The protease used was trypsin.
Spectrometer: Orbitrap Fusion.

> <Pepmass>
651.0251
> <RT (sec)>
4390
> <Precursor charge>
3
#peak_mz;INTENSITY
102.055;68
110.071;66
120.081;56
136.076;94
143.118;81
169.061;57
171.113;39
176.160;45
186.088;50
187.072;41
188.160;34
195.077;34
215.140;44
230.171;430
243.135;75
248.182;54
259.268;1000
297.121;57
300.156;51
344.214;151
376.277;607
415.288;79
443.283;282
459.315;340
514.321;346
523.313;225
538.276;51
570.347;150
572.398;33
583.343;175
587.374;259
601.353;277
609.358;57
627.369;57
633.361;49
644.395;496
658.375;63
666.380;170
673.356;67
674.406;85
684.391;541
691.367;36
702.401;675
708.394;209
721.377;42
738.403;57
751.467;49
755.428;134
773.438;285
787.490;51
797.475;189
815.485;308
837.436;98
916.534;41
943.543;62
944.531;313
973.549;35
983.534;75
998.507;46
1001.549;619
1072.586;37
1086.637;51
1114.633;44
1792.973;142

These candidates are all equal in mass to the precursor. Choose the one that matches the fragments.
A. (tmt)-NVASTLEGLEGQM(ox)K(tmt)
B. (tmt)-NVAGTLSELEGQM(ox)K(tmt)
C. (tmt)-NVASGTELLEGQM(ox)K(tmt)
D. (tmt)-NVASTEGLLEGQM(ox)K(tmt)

Answer: A, (tmt)-NVASTLEGLEGQM(ox)K(tmt). Matches among the b and y ions: 13 for A, 9 for B, 11 for C and 11 for D.

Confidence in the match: very strong, 99%
Matched peaks:
702.401	b5+
1001.549	b8+
376.277	y1+
684.391	b5-H2O+
644.395	y4-CH4SO+
230.171	tag ion
514.321	b3+
459.315	y2-CH4SO+
944.531	b7+
815.485	b6+
773.438	y5-CH4SO+
443.283	b2+
601.353	b4+
587.374	y3-CH4SO+
523.313	y2+
708.394	y4+
797.475	b6-H2O+
583.343	b4-H2O+
344.214	b1+
837.436	y5+
674.406	a5+
143.118	internal VA-CO
415.288	a2+
243.135	internal LE
983.534	b8-H2O+
102.055	Imm-E
943.543	y7-CH4SO+
169.061	internal EG-H2O
300.156	internal LEG
787.490	a6+
1086.637	a9+
186.088	internal GQ
633.361	y3-H2O+
215.140	internal TL
1114.633	b9+
187.072	internal EG
916.534	a7+
171.113	internal VA
1072.586	y8-CH4SO+
691.367	y4-NH3+
973.549	a8+